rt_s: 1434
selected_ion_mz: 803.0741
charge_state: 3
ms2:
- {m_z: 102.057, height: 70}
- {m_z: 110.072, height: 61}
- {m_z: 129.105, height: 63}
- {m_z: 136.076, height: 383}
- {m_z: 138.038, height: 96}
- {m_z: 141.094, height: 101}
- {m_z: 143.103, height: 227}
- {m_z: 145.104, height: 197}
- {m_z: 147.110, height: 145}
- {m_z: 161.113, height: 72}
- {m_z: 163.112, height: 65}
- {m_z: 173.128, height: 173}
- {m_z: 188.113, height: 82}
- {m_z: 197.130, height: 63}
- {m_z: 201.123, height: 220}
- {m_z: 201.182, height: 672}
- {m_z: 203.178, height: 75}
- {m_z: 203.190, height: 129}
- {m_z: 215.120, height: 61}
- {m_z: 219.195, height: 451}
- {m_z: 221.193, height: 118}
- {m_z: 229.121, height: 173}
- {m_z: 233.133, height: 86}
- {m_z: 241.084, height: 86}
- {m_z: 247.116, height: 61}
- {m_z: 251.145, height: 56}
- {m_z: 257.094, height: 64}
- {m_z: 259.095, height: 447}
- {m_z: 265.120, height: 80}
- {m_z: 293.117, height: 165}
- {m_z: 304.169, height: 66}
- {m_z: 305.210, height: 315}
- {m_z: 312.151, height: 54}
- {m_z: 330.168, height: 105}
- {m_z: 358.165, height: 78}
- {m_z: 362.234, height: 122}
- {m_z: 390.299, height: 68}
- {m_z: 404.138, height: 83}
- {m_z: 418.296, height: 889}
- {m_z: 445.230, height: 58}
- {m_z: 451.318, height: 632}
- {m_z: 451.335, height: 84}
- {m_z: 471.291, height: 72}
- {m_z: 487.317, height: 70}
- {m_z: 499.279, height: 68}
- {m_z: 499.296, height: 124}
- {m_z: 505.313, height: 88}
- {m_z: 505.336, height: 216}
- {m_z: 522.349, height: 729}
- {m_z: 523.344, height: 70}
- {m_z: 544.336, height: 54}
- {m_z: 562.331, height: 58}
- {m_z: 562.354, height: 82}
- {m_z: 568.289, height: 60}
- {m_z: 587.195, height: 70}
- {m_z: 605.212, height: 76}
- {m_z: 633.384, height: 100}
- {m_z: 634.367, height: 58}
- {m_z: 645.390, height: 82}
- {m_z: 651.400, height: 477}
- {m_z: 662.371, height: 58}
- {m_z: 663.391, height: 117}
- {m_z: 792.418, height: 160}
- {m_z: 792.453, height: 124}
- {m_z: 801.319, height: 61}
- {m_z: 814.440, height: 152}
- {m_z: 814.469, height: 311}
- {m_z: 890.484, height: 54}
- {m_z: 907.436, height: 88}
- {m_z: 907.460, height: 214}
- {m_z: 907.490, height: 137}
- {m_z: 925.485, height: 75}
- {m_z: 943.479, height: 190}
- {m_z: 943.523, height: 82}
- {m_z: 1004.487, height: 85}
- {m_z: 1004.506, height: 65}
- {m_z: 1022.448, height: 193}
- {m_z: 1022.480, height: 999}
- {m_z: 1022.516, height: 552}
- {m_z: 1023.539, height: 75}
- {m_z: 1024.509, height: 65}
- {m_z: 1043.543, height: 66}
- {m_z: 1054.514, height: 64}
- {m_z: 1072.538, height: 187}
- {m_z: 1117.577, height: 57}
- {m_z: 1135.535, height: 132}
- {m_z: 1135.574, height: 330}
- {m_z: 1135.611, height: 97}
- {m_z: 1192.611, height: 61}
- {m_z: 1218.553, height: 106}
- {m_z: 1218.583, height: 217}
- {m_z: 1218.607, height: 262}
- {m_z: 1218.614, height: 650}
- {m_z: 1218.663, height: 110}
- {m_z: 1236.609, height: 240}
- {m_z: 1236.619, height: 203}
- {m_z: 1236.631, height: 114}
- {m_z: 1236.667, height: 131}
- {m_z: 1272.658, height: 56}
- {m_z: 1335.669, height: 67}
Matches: {"(+304.21)-LSGTEDDLTVEEYEAK(+304.21)": "99%"}
Elemental formula: C90[13C]14H167N23[15N]2O39 | Monoisotopic mass: 2406.2263 Da | Intensity explained: 47% | Source protein: Ketose-bisphosphate aldolase class-II family protein (DS421_19g645800, A0A6B9V6H0)
Peak identities: imm(Y) at 136.08 | internal TV-28 at 173.13 | internal TV at 201.12 | whole tag at 305.21 | a1 at 390.30 | b1 at 418.30 | y1 at 451.32 | b2-18 at 487.32 | b2 at 505.34 | y2 at 522.35 | b3-18 at 544.34 | b3 at 562.35 | y3-18 at 633.38 | y3-17 at 634.37 | b4-18 at 645.39 | y3 at 651.40 | b4 at 663.39 | b5 at 792.45 | y4 at 814.47 | b6 at 907.46 | y5-18 at 925.49 | b7-18 at 1004.49 | b7 at 1022.48 | y6 at 1072.54 | b8-18 at 1117.58 | b8 at 1135.57 | b9-18 at 1218.61 | b9 at 1236.63 | y8 at 1272.66 | b10 at 1335.67

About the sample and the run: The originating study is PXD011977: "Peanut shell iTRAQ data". Origin (species): Arachis hypogaea. Conditions of this sample: run type: fraction series; material: shell; extract: high-pH reversed-phase peptide fraction; itraq channels: mixed treatment conditions. Digestion enzyme: trypsin. MS/MS acquired on TripleTOF 5600.